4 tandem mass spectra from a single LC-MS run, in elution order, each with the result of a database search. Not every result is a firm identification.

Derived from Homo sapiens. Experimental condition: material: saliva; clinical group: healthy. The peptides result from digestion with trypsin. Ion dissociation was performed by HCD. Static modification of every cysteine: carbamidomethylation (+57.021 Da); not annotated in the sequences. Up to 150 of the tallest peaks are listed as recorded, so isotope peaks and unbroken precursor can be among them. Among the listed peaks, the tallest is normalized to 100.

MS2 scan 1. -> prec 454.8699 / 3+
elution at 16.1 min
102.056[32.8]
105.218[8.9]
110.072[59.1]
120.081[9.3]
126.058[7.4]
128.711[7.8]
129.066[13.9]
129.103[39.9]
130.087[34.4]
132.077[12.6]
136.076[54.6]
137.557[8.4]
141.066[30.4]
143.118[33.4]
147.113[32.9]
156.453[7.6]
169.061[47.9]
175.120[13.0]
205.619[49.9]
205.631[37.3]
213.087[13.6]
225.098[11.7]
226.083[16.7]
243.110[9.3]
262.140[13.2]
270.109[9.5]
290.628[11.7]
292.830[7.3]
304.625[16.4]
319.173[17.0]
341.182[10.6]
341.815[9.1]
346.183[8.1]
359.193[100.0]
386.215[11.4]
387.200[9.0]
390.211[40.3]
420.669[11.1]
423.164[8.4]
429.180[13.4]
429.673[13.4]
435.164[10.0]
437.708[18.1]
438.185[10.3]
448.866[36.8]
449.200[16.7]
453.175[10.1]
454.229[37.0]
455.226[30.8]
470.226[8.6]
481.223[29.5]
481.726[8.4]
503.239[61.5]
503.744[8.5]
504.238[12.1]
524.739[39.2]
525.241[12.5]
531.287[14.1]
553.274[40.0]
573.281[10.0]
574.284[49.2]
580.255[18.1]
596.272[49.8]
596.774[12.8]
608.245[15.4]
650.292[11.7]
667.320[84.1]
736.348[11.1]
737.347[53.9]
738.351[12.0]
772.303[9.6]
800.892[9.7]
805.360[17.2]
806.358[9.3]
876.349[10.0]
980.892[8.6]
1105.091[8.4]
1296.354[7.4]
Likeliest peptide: QGQ[+0.9840]SSHYSQPDK - about even, 50% or Q[+0.9840]GQSSHYSQPDK - about even, 45%
Source protein: Repetin (RPTN, Q6XPR3)
Peak assignments under the best match: imm(H) 110.072, y1-H2O 129.103, y1-NH3 130.087, imm(Y) 136.076, y1 147.113, b2-NH3 169.061, internal PD 213.087, internal SH 225.098, y2 262.140, b6-H2O++ 304.625, y3-H2O 341.182, y3 359.193, b8-H2O++ 429.673, y7++ 437.708, precursor-H2O+++ 448.866, precursor-H2O+++ isotope 449.200, y4-NH3 470.226, y8++ 481.223, y8++ isotope 481.726, y9++ 524.739, y9++ isotope 525.241, y5 574.284, y10-H2O++ 580.255, b6-H2O 608.245, y6 737.347, y6 isotope 738.351, b8 876.349

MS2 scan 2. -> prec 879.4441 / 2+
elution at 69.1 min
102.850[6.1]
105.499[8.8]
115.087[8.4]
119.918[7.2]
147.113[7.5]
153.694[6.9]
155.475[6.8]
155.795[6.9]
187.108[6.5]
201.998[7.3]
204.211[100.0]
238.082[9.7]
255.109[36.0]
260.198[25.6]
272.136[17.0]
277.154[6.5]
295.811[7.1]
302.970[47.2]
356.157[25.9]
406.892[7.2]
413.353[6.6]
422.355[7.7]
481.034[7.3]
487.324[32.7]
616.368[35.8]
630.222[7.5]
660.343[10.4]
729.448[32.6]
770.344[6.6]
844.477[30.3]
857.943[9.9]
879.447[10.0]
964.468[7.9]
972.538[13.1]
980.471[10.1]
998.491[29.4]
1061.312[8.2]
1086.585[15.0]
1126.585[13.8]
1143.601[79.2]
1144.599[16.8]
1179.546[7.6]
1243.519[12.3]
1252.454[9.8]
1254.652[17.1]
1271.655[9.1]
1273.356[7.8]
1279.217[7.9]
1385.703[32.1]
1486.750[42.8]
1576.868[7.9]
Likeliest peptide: NR[+0.9840]TNQGNQDLENLIK - almost certain, 99%
Mass error: +1.9 ppm
Source protein: Sciellin (SCEL, O95171)
Peak assignments: y1 147.113, b2-NH3 255.109, y2 260.198, b2 272.136, b3-NH3 356.157, y4 487.324, y5 616.368, y6 729.448, y7 844.477, precursor++ 879.447, y8 972.538, y9 1086.585, y10-NH3 1126.585, y10 1143.601, y10 isotope 1144.599, y11 1271.655, y12 1385.703, y13 1486.750

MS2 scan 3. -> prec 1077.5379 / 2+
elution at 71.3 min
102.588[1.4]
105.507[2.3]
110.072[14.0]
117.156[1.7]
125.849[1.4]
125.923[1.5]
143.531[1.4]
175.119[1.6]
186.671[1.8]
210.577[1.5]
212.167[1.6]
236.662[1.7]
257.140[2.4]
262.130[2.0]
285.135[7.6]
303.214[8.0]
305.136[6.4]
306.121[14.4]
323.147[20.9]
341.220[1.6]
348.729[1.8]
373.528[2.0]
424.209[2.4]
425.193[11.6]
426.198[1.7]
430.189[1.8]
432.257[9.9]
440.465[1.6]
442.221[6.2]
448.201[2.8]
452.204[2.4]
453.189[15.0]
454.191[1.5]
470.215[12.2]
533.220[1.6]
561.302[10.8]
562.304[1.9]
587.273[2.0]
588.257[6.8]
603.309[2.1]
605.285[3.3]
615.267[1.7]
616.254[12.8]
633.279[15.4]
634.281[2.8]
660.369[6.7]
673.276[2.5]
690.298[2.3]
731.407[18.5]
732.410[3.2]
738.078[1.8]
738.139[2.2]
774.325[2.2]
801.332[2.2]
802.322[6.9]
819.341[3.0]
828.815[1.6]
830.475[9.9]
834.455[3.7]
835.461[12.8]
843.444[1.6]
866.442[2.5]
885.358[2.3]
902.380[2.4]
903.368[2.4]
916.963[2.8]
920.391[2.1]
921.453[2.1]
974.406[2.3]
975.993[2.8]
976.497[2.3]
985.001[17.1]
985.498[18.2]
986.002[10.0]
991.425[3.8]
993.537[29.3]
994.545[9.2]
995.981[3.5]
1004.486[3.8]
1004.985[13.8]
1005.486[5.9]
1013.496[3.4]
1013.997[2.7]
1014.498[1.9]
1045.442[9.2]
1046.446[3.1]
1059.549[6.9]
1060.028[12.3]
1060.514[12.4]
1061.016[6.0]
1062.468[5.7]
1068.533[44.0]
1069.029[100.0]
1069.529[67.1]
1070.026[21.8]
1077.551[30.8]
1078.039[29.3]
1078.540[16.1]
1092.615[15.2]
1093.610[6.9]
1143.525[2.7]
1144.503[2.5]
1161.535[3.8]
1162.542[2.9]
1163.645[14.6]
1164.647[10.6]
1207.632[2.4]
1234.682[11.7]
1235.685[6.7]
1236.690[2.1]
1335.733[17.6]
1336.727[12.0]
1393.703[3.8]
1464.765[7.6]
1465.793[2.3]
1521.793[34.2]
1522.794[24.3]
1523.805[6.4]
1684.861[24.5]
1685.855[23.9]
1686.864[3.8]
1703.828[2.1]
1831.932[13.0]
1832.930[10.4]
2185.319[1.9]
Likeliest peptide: QGHFYGETAAVYVAVEERK - almost certain, 99%
Mass error: +3.3 ppm
Source protein: Polymeric immunoglobulin receptor (PIGR, P01833)
Peak assignments: imm(H) 110.072, internal HF-CO 257.140, internal HF 285.135, y2 303.214, b3-H2O 305.136, b3-NH3 306.121, b3 323.147, y3 432.257, a4 442.221, internal HFY 448.201, b4-H2O 452.204, b4-NH3 453.189, b4-NH3 isotope 454.191, b4 470.215, y4 561.302, y4 isotope 562.304, a5 605.285, b5-H2O 615.267, b5-NH3 616.254, b5 633.279, b5 isotope 634.281, y5 660.369, b6-NH3 673.276, b6 690.298, y6 731.407, y6 isotope 732.410, b7-H2O 801.332, b7-NH3 802.322, b7 819.341, y7 830.475, b8-H2O 902.380, b8-NH3 903.368, b8 920.391, b9-NH3 974.406, y17-H2O++ 975.993, y17-H2O++ isotope 976.497, y17++ 985.001, y17++ isotope 985.498, y17++ 2nd isotope 986.002, b9 991.425, y8 993.537, y8 isotope 994.545, b18-NH3++ 995.981, b18++ 1004.486, y18-NH3++ 1004.985, y18-NH3++ isotope 1005.486, y18++ 1013.496, y18++ isotope 1013.997, y18++ 2nd isotope 1014.498, b10-NH3 1045.442, b10-NH3 isotope 1046.446, b10 1062.468, precursor-H2O++ 1068.533, precursor-NH3++ 1069.029, precursor-NH3++ isotope 1069.529, precursor-NH3++ 2nd isotope 1070.026, y9 1092.615, y9 isotope 1093.610, b11-H2O 1143.525, b11-NH3 1144.503, b11 1161.535, b11 isotope 1162.542, y10 1163.645, y10 isotope 1164.647, y11 1234.682, y11 isotope 1235.685, y11 2nd isotope 1236.690, y12 1335.733, y12 isotope 1336.727, y13 1464.765, y14 1521.793, y14 isotope 1522.794, y14 2nd isotope 1523.805, y15 1684.861, y15 isotope 1685.855, y15 2nd isotope 1686.864, y16 1831.932, y16 isotope 1832.930

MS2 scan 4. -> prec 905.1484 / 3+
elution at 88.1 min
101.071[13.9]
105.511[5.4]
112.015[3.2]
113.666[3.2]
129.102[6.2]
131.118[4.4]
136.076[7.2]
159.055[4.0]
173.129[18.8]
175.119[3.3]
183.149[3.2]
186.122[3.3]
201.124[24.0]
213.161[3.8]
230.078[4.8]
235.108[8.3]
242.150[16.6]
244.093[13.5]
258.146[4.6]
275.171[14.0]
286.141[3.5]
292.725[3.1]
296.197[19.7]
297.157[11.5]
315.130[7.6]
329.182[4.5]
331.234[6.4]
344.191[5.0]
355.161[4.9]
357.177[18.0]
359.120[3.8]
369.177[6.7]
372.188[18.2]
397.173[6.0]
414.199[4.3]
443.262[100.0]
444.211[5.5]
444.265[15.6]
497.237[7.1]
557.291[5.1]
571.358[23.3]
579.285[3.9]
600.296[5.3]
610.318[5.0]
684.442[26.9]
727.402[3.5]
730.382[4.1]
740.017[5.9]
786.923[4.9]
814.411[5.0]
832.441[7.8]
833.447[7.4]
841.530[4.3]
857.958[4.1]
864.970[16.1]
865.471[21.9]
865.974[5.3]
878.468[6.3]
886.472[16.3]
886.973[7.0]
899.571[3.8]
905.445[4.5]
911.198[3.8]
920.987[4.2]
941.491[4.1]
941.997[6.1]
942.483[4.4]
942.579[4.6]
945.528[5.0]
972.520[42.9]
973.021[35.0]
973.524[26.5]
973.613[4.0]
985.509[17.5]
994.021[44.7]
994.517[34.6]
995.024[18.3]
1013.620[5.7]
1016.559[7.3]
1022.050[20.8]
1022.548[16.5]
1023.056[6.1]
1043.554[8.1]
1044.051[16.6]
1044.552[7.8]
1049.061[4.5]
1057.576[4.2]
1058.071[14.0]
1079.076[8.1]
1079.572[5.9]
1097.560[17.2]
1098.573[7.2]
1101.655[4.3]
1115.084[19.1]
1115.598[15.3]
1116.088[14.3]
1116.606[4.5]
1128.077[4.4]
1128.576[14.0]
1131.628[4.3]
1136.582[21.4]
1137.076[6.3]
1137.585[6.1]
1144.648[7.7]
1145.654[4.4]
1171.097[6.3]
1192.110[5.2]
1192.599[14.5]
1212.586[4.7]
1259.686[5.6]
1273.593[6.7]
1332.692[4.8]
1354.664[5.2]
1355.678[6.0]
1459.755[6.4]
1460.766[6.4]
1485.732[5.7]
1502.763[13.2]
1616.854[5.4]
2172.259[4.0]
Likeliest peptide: LSLQDAVSQGVIDQDMATR[+0.9840]LKPAQK - almost certain, 99%
Mass error: +4.3 ppm
Source protein: Desmoplakin (DSP, P15924)
Peak assignments: imm(Q) 101.071, y1-H2O 129.102, a2 173.129, b2 201.124, internal VI 213.161, internal LQ 242.150, internal QD 244.093, y2-NH3 258.146, y2 275.171, internal DAV 286.141, b3-H2O 296.197, internal PAQ 297.157, internal QDA 315.130, y3-NH3 329.182, internal LQD 357.177, internal DQD 359.120, internal VSQG 372.188, internal QDAV 414.199, y4 443.262, internal SLQD 444.211, y4 isotope 444.265, b5 557.291, y5 571.358, b6-H2O 610.318, y6 684.442, b7 727.402, y7 841.530, y15++ 857.958, y16++ 886.472, y16++ isotope 886.973, y17-H2O++ 941.491, y17-NH3++ 941.997, b9 942.483, y8 942.579, y18-NH3++ 985.509, y18++ 994.021, y18++ isotope 994.517, y18++ 2nd isotope 995.024, y9 1013.620, y19++ 1043.554, y19++ isotope 1044.051, y19++ 2nd isotope 1044.552, y20++ 1079.076, y20++ isotope 1079.572, y21-NH3++ 1128.077, y21++ 1136.582, y21++ isotope 1137.076, y21++ 2nd isotope 1137.585, y10 1144.648, y10 isotope 1145.654, y22-NH3++ 1192.110, y11 1259.686, y13-NH3 1485.732, y13 1502.763